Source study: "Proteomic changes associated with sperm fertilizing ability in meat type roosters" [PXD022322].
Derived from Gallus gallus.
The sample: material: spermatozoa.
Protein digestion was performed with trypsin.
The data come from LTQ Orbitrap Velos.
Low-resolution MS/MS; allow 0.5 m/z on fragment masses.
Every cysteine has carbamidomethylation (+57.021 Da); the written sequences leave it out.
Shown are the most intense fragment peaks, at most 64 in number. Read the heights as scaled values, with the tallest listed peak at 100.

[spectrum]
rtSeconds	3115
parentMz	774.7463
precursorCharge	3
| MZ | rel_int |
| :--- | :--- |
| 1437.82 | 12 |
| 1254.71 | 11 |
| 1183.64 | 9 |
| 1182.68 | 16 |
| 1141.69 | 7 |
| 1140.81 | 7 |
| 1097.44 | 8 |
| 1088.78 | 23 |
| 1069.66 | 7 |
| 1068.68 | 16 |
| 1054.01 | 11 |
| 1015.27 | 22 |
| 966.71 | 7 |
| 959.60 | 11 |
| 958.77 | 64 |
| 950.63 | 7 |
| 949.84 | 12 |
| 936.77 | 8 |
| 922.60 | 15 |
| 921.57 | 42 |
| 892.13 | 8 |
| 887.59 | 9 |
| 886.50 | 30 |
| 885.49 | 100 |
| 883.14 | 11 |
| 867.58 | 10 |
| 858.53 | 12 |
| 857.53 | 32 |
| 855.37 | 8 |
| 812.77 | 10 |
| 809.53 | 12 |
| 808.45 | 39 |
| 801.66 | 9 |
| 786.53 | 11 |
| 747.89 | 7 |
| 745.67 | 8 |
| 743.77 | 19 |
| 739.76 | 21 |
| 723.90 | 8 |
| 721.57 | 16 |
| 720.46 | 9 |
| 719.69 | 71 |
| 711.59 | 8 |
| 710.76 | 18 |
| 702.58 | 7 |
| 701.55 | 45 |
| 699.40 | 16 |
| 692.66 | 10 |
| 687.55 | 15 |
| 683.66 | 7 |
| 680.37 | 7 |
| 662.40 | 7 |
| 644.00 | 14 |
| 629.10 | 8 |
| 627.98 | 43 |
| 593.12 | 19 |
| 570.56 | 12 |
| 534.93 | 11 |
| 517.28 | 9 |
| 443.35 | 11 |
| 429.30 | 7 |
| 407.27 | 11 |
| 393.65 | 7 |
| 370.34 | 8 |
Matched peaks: 393.65 b6²⁺, 407.27 y3, 443.35 b7²⁺, 534.93 y9²⁺ or b14³⁺, 627.98 b11²⁺, 699.40 b5, 701.55 b12²⁺, 719.69 y13²⁺, 721.57 y6, 786.53 b6, 801.66 b14²⁺, 808.45 y7, 809.53 y7+i, 812.77 y15²⁺, 857.53 a7, 885.49 b7, 886.50 b7+i, 892.13 b16-H2O²⁺, 921.57 y8, 922.60 y8+i, 958.77 b17²⁺, 1015.27 b18²⁺, 1068.68 y9, 1088.78 b19²⁺, 1182.68 y10, 1183.64 y10+i, 1254.71 b11, 1437.82 y13
Leading candidate: IYRHESVPSANFLSKADLFK - 99%
Modified residues: none; Molecular formula: C107H164N28O30; Bonds covered: 11 of 19